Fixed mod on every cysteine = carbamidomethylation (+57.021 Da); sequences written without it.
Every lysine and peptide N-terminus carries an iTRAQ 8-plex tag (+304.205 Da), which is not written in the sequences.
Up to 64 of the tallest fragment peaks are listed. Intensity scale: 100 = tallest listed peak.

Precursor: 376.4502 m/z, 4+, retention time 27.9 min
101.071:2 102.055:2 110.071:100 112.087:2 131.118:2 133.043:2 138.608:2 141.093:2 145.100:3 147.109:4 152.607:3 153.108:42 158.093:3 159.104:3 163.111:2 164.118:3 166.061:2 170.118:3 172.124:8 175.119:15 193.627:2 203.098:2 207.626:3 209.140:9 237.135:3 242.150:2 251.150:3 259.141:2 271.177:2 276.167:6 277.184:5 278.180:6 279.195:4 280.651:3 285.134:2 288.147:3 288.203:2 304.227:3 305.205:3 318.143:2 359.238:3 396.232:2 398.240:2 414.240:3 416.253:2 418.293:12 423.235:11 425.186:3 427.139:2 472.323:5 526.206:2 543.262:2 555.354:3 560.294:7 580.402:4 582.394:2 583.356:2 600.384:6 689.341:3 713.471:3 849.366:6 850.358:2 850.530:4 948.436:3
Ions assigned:
  175.119 y1+ +R
  276.167 y2+ +T
  423.235 y3+ +F
  560.294 y4+ +H
  280.651 y4++
  689.341 y5+ +E
  849.366 y6+ +C
  425.186 y6++
  948.436 y7+ +V
  418.293 b1+ +L
  555.354 b2+ +H
  278.180 b2++
  158.093 y1-NH3+
  259.141 y2-NH3+
  543.262 y4-NH3+
  209.140 internal HV-CO
  237.135 internal HV
  285.134 internal HF
  427.139 internal CEH
  526.206 internal HVCE
  102.055 Imm-E
  110.071 Imm-H
  112.087 Imm-R-NH3
  133.043 Imm-C(cam)
Suggested sequence: LHVCEHFTR, near certain
Elemental formula: C59[13C]7H103N20[15N]O17S | Calculated monoisotopic mass: 1501.7767 Da | Bond coverage: 8 of 8 | Precursor neutral mass: 1501.772 Da

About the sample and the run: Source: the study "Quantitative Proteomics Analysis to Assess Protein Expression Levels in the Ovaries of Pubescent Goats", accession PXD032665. The specimen is from Capra hircus. Sample conditions: strain: Anhui white goat; material: ovary; itraq mix: prepubertal and pubertal ovaries. Cleaved with trypsin. Mass spectrometer: Q Exactive HF.